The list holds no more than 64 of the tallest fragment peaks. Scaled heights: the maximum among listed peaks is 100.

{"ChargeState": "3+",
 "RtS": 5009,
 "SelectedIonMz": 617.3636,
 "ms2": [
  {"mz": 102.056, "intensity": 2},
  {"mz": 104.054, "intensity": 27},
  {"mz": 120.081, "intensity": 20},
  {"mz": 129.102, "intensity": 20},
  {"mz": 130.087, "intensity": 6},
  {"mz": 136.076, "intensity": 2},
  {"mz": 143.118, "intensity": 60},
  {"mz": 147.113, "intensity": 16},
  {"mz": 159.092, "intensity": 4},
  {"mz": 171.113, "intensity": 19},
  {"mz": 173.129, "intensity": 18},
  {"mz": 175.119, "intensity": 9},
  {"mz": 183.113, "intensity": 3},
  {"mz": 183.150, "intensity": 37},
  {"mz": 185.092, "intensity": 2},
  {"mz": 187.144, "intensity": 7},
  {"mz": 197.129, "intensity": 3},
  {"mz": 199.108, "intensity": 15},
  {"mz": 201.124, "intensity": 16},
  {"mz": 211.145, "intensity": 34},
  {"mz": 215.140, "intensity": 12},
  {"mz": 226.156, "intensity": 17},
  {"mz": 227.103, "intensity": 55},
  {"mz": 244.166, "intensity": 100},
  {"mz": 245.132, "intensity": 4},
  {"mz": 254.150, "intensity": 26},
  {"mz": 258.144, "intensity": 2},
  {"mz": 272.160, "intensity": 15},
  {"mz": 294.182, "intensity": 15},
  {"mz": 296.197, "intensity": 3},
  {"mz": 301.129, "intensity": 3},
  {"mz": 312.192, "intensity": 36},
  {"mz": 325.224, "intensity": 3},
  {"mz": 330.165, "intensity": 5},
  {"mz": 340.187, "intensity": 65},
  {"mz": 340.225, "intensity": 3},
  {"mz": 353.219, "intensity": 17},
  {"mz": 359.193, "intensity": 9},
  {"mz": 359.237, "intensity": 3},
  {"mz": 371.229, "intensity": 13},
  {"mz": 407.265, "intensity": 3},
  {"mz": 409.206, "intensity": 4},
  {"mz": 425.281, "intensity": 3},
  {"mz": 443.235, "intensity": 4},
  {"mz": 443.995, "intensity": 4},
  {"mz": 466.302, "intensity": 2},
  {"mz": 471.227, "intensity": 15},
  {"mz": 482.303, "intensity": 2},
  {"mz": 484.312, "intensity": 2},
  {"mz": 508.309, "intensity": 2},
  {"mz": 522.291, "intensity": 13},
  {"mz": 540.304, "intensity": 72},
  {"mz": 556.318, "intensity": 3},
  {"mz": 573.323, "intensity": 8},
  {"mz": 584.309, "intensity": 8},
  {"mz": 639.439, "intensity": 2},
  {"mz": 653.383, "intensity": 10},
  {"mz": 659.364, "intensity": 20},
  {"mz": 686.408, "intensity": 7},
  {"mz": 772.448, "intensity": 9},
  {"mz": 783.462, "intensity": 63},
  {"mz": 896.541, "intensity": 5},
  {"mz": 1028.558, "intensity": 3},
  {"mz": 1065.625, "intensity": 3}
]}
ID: GITVLPEIMIPLTIDPK - firm
Calculated mass: 1849.0635 Da | Cleavages seen: 11 of 16
Interpreted peaks: imm E 102.056, imm M 104.054, y(1)-H2O 129.102, y(1)-NH3 130.087, a(2) 143.118, y(1) 147.113, b(2) 171.113, y(2)-H2O 226.156, y(2) 244.166, b(3)-H2O 254.150, b(3) 272.160, internal PLT-H2O 294.182, internal PLT 312.192, internal TID 330.165, internal LPE 340.187, b(4)-H2O 353.219, y(3) 359.193, b(4) 371.229, b(5)-H2O 466.302, internal PEIM 471.227, b(5) 484.312, internal PLTID 540.304, y(5) 573.323, internal PEIMI 584.309, y(6) 686.408, y(7) 783.462, y(8) 896.541

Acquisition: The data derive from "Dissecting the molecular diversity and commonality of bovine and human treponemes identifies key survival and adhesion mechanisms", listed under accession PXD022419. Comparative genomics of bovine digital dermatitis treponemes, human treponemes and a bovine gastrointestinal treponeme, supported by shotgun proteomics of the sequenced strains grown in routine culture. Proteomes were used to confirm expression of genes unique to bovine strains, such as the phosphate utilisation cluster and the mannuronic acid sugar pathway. Sample conditions: material: cell pellet. Proteins were cut into peptides with trypsin. Acquired on Q Exactive.